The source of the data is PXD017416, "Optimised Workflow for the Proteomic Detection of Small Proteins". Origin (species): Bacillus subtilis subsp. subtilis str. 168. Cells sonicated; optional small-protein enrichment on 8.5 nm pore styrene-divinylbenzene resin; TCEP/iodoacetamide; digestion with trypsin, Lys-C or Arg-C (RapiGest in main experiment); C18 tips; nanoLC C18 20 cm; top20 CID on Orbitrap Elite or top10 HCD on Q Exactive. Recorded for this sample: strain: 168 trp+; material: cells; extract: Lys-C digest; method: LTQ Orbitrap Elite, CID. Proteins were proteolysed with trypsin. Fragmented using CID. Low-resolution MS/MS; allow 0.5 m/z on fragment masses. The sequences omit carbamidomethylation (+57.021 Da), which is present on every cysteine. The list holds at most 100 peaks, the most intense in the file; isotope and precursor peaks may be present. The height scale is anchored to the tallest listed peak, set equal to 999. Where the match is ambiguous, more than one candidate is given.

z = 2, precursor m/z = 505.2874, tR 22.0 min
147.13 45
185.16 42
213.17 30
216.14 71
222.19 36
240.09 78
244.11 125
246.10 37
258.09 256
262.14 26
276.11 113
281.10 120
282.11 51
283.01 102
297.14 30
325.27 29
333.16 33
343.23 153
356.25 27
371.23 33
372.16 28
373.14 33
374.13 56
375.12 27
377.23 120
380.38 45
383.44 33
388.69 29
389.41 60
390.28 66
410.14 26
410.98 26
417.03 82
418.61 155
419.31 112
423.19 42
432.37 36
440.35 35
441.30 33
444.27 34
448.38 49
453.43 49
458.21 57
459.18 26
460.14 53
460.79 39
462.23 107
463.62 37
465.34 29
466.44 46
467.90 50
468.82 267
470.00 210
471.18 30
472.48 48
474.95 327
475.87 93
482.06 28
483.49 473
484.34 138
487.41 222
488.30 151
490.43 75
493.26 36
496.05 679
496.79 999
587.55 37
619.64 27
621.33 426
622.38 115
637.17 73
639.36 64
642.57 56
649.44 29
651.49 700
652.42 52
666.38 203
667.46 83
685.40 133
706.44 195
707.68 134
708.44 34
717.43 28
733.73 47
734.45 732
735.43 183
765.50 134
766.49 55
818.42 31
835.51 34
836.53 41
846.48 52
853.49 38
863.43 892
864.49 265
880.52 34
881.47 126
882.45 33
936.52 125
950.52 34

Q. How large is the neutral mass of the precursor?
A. Subtract 1.00728 from the m/z and multiply the result by 2: 1008.560 Da.

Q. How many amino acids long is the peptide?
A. Peptide length = 8 residues.

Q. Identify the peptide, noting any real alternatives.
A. RTLSYIEK
ID confidence: high, 99%
Alternative assignments: none in contention

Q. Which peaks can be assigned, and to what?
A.
147.13,y1
240.09,b2-H2O
258.09,b2
276.11,y2
343.23,a3
458.21,b4
496.05,prec-H2O²⁺
621.33,b5
622.38,b5+i
639.36,y5
706.44,a6
717.43,b6-NH3
734.45,b6
735.43,b6+i
846.48,b7-NH3
853.49,y7
863.43,b7
864.49,b7+i

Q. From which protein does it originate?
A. Malonate-semialdehyde dehydrogenase (iolA, P42412), residues 334 to 341.

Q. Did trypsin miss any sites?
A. 1, after R1.

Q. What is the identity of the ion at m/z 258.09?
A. Peak at m/z 258.09, assigned b2: the first 2 residues (RT), charge 1+.

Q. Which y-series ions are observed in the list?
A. y1, y2, y5 and y7.